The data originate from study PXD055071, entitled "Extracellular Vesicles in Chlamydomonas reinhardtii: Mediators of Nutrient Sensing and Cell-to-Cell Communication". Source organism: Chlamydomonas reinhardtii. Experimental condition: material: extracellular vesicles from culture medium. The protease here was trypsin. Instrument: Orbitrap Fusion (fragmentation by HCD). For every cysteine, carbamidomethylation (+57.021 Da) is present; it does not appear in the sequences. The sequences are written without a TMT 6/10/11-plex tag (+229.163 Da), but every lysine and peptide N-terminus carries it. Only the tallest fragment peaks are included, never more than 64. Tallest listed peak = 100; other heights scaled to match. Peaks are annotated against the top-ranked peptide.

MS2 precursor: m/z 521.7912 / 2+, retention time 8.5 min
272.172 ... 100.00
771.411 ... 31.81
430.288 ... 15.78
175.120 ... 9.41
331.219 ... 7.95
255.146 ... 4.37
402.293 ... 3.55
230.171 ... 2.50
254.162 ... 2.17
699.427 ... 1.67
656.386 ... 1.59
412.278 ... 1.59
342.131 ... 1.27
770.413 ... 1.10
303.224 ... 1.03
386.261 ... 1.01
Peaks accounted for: y1 at 175.120; y2 at 272.172; b1 at 331.219; b2 at 430.288; b4 at 656.386; b5 at 771.411; y2-18 at 254.162; y2-17 at 255.146; b2-18 at 412.278; a1 at 303.224; a2 at 402.293; internal PED at 342.131; tag ion at 230.171
Leading candidate: TVPEDPR
Match confidence: 0.99
Modified residues: only the fixed ones
Monoisotopic mass: 1041.5658 Da
Precursor mass error: +2.0 ppm
Share of listed intensity explained: 98%
Bonds covered: 5 of 6
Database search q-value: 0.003
Protein: Calcium-transporting ATPase (CHLRE_12g505350v5, A0A2K3D2Z5)
Taxon: Chlamydomonas reinhardtii
Neutral mass: 1041.568 Da